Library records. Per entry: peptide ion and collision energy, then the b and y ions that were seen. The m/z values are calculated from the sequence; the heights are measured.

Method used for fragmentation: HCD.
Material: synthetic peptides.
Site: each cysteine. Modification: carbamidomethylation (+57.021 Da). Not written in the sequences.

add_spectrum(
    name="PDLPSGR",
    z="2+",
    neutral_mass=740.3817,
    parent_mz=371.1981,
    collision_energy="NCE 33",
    peakList={644.336: (41, "y6"), 529.309: (53, "y5"), 416.225: (100, "y4"), 326.171: (8, "b3"), 319.172: (10, "y3"), 232.140: (3, "y2"), 213.087: (88, "b2"), 208.616: (5, "y4^2+"), 175.119: (18, "y1")}
)

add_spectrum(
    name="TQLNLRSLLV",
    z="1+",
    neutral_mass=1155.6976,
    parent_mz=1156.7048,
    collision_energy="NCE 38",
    peakList={1055.657: (8, "y9"), 1039.626: (11, "b9"), 927.599: (6, "y8"), 926.542: (7, "b8"), 813.458: (11, "b7"), 726.426: (38, "b6"), 700.472: (9, "y6"), 587.388: (9, "y5"), 570.325: (21, "b5"), 457.241: (33, "b4"), 343.198: (38, "b3"), 230.114: (100, "b2")}
)

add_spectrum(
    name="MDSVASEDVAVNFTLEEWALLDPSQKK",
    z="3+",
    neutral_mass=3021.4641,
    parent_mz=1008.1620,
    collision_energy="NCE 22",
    peakList={1345.190: (7, "y24^2+"), 1295.655: (89, "y23^2+"), 1260.137: (100, "y22^2+"), 1216.621: (29, "y21^2+"), 1152.099: (47, "y20^2+"), 1094.586: (26, "y19^2+"), 1045.052: (53, "y18^2+"), 1009.533: (28, "y17^2+"), 959.999: (29, "y16^2+"), 587.351: (19, "y5"), 504.212: (16, "b5"), 433.175: (8, "b4"), 334.107: (10, "b3"), 247.075: (5, "b2")}
)

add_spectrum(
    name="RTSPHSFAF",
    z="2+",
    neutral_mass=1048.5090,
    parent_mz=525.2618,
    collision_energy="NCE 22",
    peakList={813.400: (5, "b7"), 705.336: (3, "y6"), 666.332: (8, "b6"), 579.300: (14, "b5"), 471.224: (3, "y4"), 442.722: (100, "b8^2+"), 407.204: (28, "b7^2+"), 384.192: (2, "y3"), 345.188: (2, "b3"), 333.670: (14, "b6^2+"), 290.154: (4, "b5^2+"), 237.123: (12, "y2"), 166.086: (43, "y1")}
)